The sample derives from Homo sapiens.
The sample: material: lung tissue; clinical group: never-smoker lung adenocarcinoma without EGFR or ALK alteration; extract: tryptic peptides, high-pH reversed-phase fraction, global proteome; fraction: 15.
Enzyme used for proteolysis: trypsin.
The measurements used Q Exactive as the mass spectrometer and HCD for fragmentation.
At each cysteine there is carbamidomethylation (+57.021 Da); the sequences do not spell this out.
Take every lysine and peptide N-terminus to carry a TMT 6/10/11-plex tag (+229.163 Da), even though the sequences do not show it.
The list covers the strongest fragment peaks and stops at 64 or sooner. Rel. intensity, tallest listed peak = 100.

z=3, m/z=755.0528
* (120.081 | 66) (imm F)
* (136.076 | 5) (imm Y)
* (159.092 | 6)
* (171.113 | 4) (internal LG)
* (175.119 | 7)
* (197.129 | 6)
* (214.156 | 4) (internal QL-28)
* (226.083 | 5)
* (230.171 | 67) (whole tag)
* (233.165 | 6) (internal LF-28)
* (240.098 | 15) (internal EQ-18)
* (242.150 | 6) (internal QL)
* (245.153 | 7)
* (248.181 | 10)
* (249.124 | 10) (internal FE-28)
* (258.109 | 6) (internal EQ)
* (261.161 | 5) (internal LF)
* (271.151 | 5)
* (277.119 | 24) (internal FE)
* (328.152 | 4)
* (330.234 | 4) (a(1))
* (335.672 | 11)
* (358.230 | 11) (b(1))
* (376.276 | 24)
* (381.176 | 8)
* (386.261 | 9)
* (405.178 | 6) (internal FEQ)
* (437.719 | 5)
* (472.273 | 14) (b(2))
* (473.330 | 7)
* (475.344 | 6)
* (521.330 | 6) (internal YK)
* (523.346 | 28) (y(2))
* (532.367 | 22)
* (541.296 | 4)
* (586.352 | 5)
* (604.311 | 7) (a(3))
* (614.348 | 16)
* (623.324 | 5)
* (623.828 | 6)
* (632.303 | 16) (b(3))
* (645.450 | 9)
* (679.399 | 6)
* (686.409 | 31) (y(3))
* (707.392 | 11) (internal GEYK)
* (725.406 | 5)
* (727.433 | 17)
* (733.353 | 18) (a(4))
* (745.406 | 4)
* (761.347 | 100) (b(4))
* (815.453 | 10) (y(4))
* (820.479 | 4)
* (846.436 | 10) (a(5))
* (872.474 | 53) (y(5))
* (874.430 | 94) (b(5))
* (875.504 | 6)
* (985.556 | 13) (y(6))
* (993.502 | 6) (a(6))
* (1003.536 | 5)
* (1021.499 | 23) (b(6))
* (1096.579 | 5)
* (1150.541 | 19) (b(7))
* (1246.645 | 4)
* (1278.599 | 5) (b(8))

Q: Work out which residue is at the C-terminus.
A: Phenylalanine (F).

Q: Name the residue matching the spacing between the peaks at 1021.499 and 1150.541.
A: Observed difference: 129.042. Matching residue: glutamate (E). Residue mass: 129.043.

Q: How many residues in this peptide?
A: It has 14 residues.

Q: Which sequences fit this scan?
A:
  QNCELFEQLGEYKF (confidence 0.99)

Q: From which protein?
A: Albumin (ALB, P02768), residues 414 to 427.

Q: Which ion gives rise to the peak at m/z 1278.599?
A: m/z 1278.599 corresponds to b(8), i.e. the first 8 residues (QNCELFEQ), charge 1+.